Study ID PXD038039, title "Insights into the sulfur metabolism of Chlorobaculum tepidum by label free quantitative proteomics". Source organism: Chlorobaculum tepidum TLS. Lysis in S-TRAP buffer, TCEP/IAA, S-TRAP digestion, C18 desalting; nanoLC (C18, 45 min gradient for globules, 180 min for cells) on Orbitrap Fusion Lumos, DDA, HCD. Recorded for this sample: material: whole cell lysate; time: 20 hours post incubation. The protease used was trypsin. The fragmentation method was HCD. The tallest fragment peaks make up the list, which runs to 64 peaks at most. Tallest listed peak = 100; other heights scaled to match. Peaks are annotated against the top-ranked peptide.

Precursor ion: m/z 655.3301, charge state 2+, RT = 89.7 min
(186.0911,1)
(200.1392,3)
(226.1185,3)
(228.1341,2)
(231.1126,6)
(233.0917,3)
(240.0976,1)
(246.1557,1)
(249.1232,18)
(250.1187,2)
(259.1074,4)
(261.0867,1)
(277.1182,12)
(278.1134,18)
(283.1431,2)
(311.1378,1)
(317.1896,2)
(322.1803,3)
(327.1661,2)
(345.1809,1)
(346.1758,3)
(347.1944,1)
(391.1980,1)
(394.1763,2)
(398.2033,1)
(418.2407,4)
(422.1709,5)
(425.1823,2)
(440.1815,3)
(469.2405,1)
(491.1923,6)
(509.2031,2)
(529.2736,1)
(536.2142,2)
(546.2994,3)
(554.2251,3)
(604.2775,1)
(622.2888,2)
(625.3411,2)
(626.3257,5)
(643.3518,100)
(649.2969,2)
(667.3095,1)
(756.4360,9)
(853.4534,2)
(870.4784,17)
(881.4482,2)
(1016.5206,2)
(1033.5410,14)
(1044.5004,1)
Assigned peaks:
ion	m/z
y2+	246.16
y3+	317.19
y4+	418.24
y5+	546.30
y6+	643.35
y6++	322.18
y7+	756.44
y8+	870.48
y9+	1033.54
b2+	277.12
b3+	440.18
b4+	554.23
b5+	667.31
y5-NH3+	529.27
y6-H2O+	625.34
y6-NH3+	626.33
y8-NH3+	853.45
y9-NH3+	1016.52
b2-H2O+	259.11
b3-H2O+	422.17
b4-H2O+	536.21
b5-H2O+	649.30
a2+	249.12
int. NI-CO	200.14
int. PQ	226.12
int. NI	228.13
int. YN-CO	250.12
int. YN	278.11
int. FY-CO	283.14
int. FY	311.14
int. PQT	327.17
int. YNI	391.20
int. PQTA	398.20
int. FYN	425.18
int. PQTAA	469.24
Interpretation: EFYNIPQTAAR (99%)
Modifications: none
Precursor mass error: -0.5 ppm
Cleavages seen: 8 of 10
Precursor neutral mass: 1308.646 Da
Residues the ladder does not order: E1-F2, A10-R11